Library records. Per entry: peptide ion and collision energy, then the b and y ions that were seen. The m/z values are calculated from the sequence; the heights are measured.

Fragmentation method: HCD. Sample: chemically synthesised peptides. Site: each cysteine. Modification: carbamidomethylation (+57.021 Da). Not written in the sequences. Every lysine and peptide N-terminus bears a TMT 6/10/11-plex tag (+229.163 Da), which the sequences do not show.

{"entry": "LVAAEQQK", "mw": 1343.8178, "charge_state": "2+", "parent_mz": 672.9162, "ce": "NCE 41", "x": [343.254, 376.276, 513.360, 442.323, 903.510, 713.440, 632.393, 584.397, 832.473, 1002.578, 504.334], "rel": [1.000, 0.560, 0.490, 0.480, 0.390, 0.330, 0.180, 0.170, 0.160, 0.160, 0.110], "assignment": ["b1", "y1", "b3", "b2", "y6", "b5", "y3", "b4", "y5", "y7", "y2"]}

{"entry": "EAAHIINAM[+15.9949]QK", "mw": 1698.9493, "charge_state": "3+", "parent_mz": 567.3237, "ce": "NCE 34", "x": [319.677, 638.346, 501.287, 376.219, 504.334, 376.276, 489.782, 836.450, 525.301, 432.761, 751.430, 651.370, 722.407, 949.534, 430.250, 326.189, 864.514, 359.213, 361.707, 598.818, 475.271, 978.557], "rel": [1.000, 0.470, 0.360, 0.350, 0.180, 0.160, 0.140, 0.130, 0.110, 0.090, 0.090, 0.070, 0.070, 0.050, 0.040, 0.030, 0.030, 0.020, 0.020, 0.020, 0.010, 0.010], "assignment": ["b4++", "b4", "b3", "b5++", "y2", "y1", "b7++", "y5", "b8++", "b6++", "b5", "y3", "y4", "y6", "b2", "y3++", "b6", "b1", "y4++", "b9++", "y6++", "b7"]}

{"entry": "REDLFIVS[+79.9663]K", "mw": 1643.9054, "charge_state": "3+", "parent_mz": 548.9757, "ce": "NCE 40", "x": [315.674, 445.750, 376.276, 502.292, 372.216, 890.493, 630.341, 743.425, 551.827, 258.161, 1003.577, 543.274, 193.639, 386.271], "rel": [1.000, 0.390, 0.260, 0.190, 0.180, 0.150, 0.100, 0.090, 0.060, 0.040, 0.040, 0.030, 0.020, 0.020], "assignment": ["b3++", "b5++", "y1", "b6++", "b4++", "b5", "b3", "b4", "b7++", "b2++", "b6", "y2", "b1++", "b1"]}